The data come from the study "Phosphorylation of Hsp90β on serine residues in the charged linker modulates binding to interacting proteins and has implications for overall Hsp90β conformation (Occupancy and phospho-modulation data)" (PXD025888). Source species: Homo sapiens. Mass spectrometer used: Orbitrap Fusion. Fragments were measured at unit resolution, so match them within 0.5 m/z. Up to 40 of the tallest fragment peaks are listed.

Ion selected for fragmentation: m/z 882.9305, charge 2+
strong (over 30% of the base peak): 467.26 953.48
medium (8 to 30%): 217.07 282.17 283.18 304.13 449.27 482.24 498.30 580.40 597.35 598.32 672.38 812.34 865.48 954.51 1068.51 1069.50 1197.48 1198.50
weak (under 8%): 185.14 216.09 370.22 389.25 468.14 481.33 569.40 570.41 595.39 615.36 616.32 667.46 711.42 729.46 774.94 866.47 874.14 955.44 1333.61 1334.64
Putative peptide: SESQK(+8)EDPFNIAEPR(+10)
Estimated confidence: 0.99
Also possible: n/a
Calculated mass: 1763.8445 Da
Error: +1.1 ppm
Cleavages seen: 10 of 14
From protein: Zinc finger protein 281 (ZNF281, Q9Y2X9)
Location: 618-632
Taxon: Homo sapiens
Measured neutral mass: 1763.846 Da
Peak assignments: 185.14 -> y1; 282.17 -> y2; 482.24 -> y4; 595.39 -> y5; 953.48 -> y8; 1068.51 -> y9; 1197.48 -> y10; 1333.61 -> y11; 667.46 -> y11²⁺; 774.94 -> y13²⁺; 217.07 -> b2; 304.13 -> b3; 812.34 -> b7; 874.14 -> parent-H2O²⁺; 954.51 -> y8 isotope; 1069.50 -> y9 isotope; 1198.50 -> y10 isotope